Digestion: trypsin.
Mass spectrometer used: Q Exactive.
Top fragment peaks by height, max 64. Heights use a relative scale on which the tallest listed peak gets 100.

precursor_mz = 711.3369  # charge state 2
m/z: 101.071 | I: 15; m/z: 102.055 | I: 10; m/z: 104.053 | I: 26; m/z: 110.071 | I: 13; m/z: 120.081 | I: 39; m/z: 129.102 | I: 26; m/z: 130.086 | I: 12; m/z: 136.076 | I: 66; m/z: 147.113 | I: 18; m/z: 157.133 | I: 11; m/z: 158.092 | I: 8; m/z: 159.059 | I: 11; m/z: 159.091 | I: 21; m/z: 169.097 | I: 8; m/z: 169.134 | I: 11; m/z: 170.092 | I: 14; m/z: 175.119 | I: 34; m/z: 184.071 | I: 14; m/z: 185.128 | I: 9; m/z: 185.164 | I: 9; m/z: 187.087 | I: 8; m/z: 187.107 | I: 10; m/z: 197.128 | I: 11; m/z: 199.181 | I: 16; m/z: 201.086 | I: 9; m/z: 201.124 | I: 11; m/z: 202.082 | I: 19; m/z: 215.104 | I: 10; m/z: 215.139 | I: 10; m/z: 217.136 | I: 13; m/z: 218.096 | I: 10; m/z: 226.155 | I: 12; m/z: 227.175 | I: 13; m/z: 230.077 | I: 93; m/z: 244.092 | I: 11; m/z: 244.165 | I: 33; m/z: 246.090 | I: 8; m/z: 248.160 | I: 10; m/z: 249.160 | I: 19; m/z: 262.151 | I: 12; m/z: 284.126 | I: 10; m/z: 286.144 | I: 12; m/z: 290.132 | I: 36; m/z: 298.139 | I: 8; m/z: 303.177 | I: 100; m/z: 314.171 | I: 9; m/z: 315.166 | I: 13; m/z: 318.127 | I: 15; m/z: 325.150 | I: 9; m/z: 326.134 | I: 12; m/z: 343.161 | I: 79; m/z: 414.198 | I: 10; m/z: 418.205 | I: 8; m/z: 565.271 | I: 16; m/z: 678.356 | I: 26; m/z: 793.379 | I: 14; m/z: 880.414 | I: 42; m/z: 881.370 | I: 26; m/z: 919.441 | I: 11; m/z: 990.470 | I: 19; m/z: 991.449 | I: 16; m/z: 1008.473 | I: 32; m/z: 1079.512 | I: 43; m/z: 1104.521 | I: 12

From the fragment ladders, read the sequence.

The precursor ion at m/z 711.3369 carries charge 2+, so its neutral mass is 1420.659 Da.

Reading the y ions from the C-terminus, with water plus a proton (19.018) as the start:
y1 175.119: +156.101 = R
y2 303.177: +128.058 = Q
y3 418.205: +115.028 = D
y4 565.271: +147.066 = F
y5 678.356: +113.085 = L/I
y6 793.379: +115.023 = D
y7 880.414: +87.035 = S
y8 1008.473: +128.059 = Q
y9 1079.512: +71.039 = A
Spacing between the final y ion and MH+: 342.15 = residues not identified by this step

Starting from a proton (1.007), the b series reads from the N-terminus:
b2 230.077: +229.070 = a mass that would fit D + N
b3 343.161: +113.084 = L/I
b4 414.198: +71.037 = A

Result: (229.070 Da)LAQSDLFDQR, incomplete where a mass is shown. L = Leu or Ile.

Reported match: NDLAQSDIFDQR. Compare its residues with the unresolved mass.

ND accounts for the 229.070 gap (calc. 229.070).
The whole peptide comes to 1420.658 Da, against 1420.659 measured.

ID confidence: 0.99
Peak identities: 175.12 = y1; 303.18 = y2; 418.21 = y3; 565.27 = y4; 678.36 = y5; 793.38 = y6; 880.41 = y7; 1008.47 = y8; 1079.51 = y9; 230.08 = b2; 343.16 = b3; 414.20 = b4; 158.09 = y1-NH3; 990.47 = y8-H2O; 991.45 = y8-NH3; 325.15 = b3-H2O; 326.13 = b3-NH3; 202.08 = a2; 315.17 = a3; 157.13 = int. LA-CO; 185.13 = int. LA; 244.09 = int. DQ; 101.07 = imm(Q); 120.08 = imm(F)